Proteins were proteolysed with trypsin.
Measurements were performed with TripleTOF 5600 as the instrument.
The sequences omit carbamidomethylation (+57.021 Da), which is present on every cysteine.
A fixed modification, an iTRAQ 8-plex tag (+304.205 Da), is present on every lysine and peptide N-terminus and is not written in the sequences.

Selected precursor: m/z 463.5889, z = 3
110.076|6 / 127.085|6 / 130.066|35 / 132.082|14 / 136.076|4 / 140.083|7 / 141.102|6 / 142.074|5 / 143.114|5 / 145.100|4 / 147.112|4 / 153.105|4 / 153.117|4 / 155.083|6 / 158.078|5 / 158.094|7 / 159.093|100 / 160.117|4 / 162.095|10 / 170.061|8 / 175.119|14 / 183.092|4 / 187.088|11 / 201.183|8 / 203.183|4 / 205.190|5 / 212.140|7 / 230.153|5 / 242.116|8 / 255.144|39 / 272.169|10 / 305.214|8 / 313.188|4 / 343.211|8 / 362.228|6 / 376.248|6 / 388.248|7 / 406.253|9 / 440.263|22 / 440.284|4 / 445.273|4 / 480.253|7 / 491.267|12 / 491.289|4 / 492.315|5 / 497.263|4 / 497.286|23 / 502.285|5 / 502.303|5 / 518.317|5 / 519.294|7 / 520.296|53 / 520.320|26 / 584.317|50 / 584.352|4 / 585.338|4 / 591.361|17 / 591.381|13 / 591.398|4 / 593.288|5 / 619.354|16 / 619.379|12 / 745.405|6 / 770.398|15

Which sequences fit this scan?
TGGVWSGPAPR - confident

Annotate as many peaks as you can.
159.093 (Imm-W); 520.296 (b(3)); 584.317 (y(6)); 255.144 (y(2)-17); 497.286 (y(5)); 440.263 (y(4)); 770.398 (y(7)); 175.119 (y(1)); 591.381 (a(4)); 619.379 (b(4)); 272.169 (y(2)); 406.253 (b(1)); 305.214 (whole tag); 242.116 (int(SGP)); 343.211 (y(3)); 158.094 (y(1)-17); 480.253 (y(5)-17); 155.083 (int(GP)); 492.315 (a(3)); 502.285 (b(3)-18); 445.273 (b(2)-18)

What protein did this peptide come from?
Sushi domain-containing protein (CR2, A0ABI7W893), residues 710 to 720.

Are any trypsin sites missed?
Count: 0.

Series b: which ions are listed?
b1, b3 and b4.